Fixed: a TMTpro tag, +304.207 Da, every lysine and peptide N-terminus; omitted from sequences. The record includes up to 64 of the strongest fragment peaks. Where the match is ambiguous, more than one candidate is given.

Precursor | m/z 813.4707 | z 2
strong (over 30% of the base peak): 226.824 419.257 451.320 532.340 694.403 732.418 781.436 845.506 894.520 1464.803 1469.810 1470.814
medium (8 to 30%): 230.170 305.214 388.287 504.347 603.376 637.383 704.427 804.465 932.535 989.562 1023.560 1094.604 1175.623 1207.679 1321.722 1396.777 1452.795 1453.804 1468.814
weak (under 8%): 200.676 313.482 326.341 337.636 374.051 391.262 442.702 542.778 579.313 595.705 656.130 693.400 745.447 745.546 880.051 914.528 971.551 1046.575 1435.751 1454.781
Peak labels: 451.320 [y1 +K]; 637.383 [y3 +GE]; 694.403 [y4 +G]; 781.436 [y5 +S]; 894.520 [y6 +L]; 1023.560 [y7 +E]; 1094.604 [y8 +A]; 1207.679 [y9 +I]; 419.257 [b1 +N]; 532.340 [b2 +I]; 603.376 [b3 +A]; 732.418 [b4 +E]; 845.506 [b5 +L]; 932.535 [b6 +S]; 989.562 [b7 +G]; 1046.575 [b8 +G]; 1175.623 [b9 +E]; 914.528 [b6-H2O]; 971.551 [b7-H2O]; 391.262 [a1]; 504.347 [a2]; 704.427 [a4]; 804.465 [parent-H2O^2]; 305.214 [intact tag]
Leading candidate: NIAELSGGEK
Estimated confidence: near certain, 99%
Mods: only the fixed ones
Theoretical neutral mass: 1624.9281 Da
Precursor error: -0.8 ppm
Backbone bonds with an ion: 9 of 9
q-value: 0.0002
Measured neutral mass: 1624.927 Da

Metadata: enzyme=trypsin. Measurements were performed with Orbitrap Fusion Lumos as the instrument.